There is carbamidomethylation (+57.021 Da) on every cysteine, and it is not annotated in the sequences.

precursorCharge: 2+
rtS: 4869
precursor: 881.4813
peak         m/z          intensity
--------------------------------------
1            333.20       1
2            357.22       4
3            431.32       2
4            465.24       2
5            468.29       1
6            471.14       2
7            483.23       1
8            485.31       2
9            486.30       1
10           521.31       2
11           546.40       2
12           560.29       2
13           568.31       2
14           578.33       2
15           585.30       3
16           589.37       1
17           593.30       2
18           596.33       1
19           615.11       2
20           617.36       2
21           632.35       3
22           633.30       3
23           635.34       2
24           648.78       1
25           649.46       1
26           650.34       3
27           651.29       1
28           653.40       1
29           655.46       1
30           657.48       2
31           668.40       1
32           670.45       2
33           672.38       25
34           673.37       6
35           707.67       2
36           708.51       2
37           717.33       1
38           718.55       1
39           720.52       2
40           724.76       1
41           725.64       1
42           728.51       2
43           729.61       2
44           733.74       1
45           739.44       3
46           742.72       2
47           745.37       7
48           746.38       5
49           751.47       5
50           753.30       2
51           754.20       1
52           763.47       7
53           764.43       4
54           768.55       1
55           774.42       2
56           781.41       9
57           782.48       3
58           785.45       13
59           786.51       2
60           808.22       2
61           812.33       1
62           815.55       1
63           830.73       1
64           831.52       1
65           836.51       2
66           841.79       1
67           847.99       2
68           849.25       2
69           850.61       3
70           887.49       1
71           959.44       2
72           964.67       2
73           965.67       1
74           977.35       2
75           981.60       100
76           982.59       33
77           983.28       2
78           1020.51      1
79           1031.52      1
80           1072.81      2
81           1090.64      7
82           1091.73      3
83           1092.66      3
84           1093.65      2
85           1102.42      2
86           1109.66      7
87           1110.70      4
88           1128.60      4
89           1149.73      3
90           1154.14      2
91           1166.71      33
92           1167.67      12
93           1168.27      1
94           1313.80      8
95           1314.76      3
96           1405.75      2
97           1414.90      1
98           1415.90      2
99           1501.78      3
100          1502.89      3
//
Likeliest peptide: FISTFGQPVISNNPLK
Probability correct: 99%
Other candidates: n/a
Molecular formula: C82H128N20O23
Calculated monoisotopic mass: 1760.9461 Da
Mass error: +1.1 ppm
Bonds covered: 9 of 15
Organism: Mesomycoplasma hyopneumoniae
Neutral mass: 1760.948 Da
Order taken from the database: F1-I2, S3-T4, P8-V9, P14-K16
Ions assigned:
357.22	y3
585.30	y5
672.38	y6
785.45	y7
981.60	y9
1109.66	y10
1166.71	y11
1313.80	y12
1501.78	y14
751.47	y14²⁺
781.41	b7
1090.64	b10
1405.75	b13
431.32	b4-H2O
635.34	b6-H2O
763.47	b7-H2O
673.37	y6 13C
782.48	b7 13C
786.51	y7 13C
982.59	y9 13C
1110.70	y10 13C
1167.67	y11 13C
1314.76	y12 13C

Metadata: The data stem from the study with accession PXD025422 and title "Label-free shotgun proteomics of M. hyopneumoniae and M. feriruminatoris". The study covers Mesomycoplasma hyopneumoniae 232 and Mycoplasma feriruminatoris. Sample details: strain: 232; material: cells; medium: Hayflick medium without glucose with 0.5% sodium pyruvate; time: 48 h growth. The proteins underwent trypsin digestion. Spectra were acquired by CID fragmentation; the instrument was LTQ Orbitrap Velos. Fragment m/z values are accurate only to about 0.5.